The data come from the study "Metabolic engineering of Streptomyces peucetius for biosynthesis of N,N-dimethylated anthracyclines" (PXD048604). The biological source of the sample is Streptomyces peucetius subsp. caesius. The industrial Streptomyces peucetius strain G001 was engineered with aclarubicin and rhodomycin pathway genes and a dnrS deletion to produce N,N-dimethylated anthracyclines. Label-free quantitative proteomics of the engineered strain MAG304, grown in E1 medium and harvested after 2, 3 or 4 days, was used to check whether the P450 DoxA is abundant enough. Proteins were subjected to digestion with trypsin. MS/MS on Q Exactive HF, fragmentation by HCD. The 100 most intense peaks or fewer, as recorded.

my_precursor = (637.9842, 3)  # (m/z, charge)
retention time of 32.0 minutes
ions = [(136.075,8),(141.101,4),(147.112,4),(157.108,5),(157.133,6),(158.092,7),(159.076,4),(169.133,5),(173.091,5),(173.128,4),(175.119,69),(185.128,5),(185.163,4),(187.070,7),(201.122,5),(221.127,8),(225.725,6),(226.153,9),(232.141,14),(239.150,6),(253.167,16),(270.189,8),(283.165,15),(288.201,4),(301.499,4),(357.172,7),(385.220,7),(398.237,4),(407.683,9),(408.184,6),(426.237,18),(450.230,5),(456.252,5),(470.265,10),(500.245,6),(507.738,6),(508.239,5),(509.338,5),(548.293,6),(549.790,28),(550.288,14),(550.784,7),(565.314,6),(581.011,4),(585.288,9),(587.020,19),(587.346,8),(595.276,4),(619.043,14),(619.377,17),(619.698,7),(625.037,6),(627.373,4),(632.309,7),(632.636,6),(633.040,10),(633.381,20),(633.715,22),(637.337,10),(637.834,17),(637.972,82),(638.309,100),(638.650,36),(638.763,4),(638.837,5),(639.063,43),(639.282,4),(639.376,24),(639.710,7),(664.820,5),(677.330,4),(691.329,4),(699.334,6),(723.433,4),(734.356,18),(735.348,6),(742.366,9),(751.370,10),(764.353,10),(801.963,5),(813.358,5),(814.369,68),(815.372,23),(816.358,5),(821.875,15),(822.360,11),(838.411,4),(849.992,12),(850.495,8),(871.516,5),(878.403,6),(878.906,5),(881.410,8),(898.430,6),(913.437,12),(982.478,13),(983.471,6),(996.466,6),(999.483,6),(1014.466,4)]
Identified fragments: precursor+++ M+1 638.309, precursor+++ 637.972, y1 175.119, b7 814.369, precursor+++ M+2 638.650, y9++ 549.790, b7 M+1 815.372, y6-NH3 734.356, b2-NH3 253.167, y4++ 283.165, y14++ 821.875, y9++ M+1 550.288, y8-NH3 982.478, b8 913.437, y13++ 764.353, y6 751.370, b7++ 407.683, b5 585.288, immonium Y 136.075, y7-NH3 881.410, b2 270.189, int(DA) 187.070, y1-NH3 158.092, precursor-NH3+++ 632.309, b3 385.220, y9++ M+2 550.784, y7 898.430, b7++ M+1 408.184, y4-NH3 548.293, b9-H2O 996.466, y8 999.483, b9++ 507.738, b6 699.334, y8++ 500.245, y4 565.314, int(VT) 201.122, y14-NH3++ 813.358, y1-H2O 157.108, b4 456.252, b9++ M+1 508.239, int(DA-CO) 159.076, b9 1014.466, int(VT-CO) 173.128, y5-NH3 677.330
Proposed sequence: LRDAENDVTFGEYARR (prob. 99%)
Modified residues: none
Chemical formula: C81H126N26O28
Monoisotopic mass: 1910.9235 Da
Error: +3.8 ppm
Explained intensity: 59%
Protein match: Transcription termination/antitermination protein NusA (nusA, A0ABY6IFQ4)
Protein positions: 98-113